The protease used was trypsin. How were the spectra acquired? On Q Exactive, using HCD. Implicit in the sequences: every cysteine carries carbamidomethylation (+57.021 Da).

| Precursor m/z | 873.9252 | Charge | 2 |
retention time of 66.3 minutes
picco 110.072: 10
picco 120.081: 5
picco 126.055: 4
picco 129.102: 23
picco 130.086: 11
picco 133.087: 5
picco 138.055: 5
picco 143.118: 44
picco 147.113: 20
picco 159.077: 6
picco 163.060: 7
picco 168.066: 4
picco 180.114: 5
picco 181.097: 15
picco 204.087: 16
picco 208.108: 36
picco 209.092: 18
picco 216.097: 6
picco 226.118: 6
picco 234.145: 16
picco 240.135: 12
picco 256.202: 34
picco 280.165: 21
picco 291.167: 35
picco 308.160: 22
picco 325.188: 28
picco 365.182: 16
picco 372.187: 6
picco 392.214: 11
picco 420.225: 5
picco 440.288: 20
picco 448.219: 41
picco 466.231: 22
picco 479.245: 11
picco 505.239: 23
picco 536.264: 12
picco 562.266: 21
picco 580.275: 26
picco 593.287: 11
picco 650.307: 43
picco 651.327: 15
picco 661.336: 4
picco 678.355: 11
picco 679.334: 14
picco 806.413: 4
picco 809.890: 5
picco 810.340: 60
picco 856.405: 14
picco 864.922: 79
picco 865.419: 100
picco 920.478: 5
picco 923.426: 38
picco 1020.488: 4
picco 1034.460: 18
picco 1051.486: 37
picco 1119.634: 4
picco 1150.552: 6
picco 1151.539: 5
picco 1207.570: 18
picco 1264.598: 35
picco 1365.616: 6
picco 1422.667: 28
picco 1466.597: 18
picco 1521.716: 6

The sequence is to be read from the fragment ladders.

Taking the precursor at m/z 873.9252 with its charge of 2+, we get a neutral mass of 1745.836 Da.

y ladder, starting at 19.018 for water plus a proton, read from the C-terminus:
y1 147.113: +128.095 = K
y2 234.145: +87.032 = S
y3 291.167: +57.022 = G
y4 392.214: +101.047 = T
y5 479.245: +87.031 = S
y6 536.264: +57.019 = G
y7 593.287: +57.023 = G
y8 650.307: +57.020 = G
y9 810.340: +160.033 = C(+57.02)
y10 923.426: +113.086 = L/I
y11 1051.486: +128.060 = Q
y12 1150.552: +99.066 = V
y13 1207.570: +57.018 = G
y14 1264.598: +57.028 = G
y16 1422.667: +158.069 = maybe A + S, or G + T; order not shown
y17 1521.716: +99.049 = V
From the final y ion to the full peptide (MH+): 225.13 = maybe P + Q; order not shown

b ions: N-terminus first, starting mass one proton (1.007):
b2 226.118: +225.111 = maybe P + Q; order not shown
b3 325.188: +99.070 = V

Reading, N- to C-terminus: [225.111 Da]V[158.069 Da]GGVQLCGGGSTGSK (unresolved stretches are given as masses). L stands for leucine or isoleucine, which have the same mass.

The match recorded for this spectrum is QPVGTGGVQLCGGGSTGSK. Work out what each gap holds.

QP weighs 225.111, for the gap of 225.111.
GT weighs 158.069, for the gap of 158.069.
Peptide mass: 1745.837 Da (calculated).

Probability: 0.99
Interpreted peaks:
  147.11 y1
  234.15 y2
  291.17 y3
  392.21 y4
  479.25 y5
  536.26 y6
  593.29 y7
  650.31 y8
  810.34 y9
  923.43 y10
  1051.49 y11
  1150.55 y12
  1207.57 y13
  1264.60 y14
  1422.67 y16
  1521.72 y17
  809.89 y18++
  226.12 b2
  325.19 b3
  129.10 y1-H2O
  130.09 y1-NH3
  1034.46 y11-NH3
  208.11 b2-H2O
  209.09 b2-NH3
  308.16 b3-NH3
  365.18 b4-NH3
  466.23 b5-NH3
  580.28 b7-NH3
  678.36 b8-H2O
  679.33 b8-NH3
  806.41 b9-H2O
  920.48 b10-NH3
  864.92 parent-H2O++
  865.42 parent-NH3++
  159.08 internal GT
  216.10 internal GTG